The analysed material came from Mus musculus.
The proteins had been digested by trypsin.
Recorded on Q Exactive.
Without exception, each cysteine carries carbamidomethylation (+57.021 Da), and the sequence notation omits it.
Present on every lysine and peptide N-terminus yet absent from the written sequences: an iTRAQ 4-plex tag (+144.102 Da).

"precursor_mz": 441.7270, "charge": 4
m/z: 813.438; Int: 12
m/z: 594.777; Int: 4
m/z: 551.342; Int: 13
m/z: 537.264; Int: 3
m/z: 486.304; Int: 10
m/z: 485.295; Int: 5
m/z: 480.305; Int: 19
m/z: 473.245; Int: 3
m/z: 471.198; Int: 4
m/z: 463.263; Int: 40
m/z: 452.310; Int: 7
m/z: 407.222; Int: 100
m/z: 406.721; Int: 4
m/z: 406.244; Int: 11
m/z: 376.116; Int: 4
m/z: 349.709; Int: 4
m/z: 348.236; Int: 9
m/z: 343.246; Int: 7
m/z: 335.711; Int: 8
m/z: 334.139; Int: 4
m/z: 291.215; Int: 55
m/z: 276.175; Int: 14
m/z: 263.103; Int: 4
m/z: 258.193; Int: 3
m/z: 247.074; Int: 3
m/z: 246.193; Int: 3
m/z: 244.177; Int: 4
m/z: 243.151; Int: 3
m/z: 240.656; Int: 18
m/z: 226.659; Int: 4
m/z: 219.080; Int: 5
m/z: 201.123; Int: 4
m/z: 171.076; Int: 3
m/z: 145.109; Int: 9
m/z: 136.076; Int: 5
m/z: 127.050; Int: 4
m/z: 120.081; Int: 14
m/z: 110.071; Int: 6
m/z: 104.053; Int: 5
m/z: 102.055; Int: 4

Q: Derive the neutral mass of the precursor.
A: Taking the proton mass 1.00728 off the m/z and then multiplying by 4 gives 1762.879 Da.

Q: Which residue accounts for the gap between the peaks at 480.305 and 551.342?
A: Gap of 71.037 observed, consistent with residue mass 71.037 for alanine (A).

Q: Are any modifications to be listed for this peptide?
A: Negative.

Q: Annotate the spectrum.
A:
291.215: y1
406.244: y2
463.263: y3
244.177: b1
343.246: b2
480.305: b3
240.656: b3 2+
551.342: b4
276.175: b4 2+
349.709: b5 2+
813.438: b6
407.222: b6 2+
537.264: b8 2+
594.777: b9 2+
452.310: a3
219.080: int. DM-CO
247.074: int. DM
263.103: int. FD
334.139: int. AFD
376.116: int. DME
471.198: int. HAFD
102.055: Imm-E
104.053: Imm-M
110.071: Imm-H
120.081: Imm-F
145.109: intact tag

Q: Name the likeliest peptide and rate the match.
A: VVHAFDMEDLGDK
Estimated probability: 99%
Not ruled out: none

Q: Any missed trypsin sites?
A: No site was missed.

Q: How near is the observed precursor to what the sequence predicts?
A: The calculated m/z comes out at 441.7274, for an error of -0.8 ppm.

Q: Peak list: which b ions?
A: b1, b2, b3, b4, b5, b6, b8 and b9.

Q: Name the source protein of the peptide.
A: CDGSH iron-sulfur domain-containing protein 1 (Cisd1, Q91WS0), residues 56 to 68.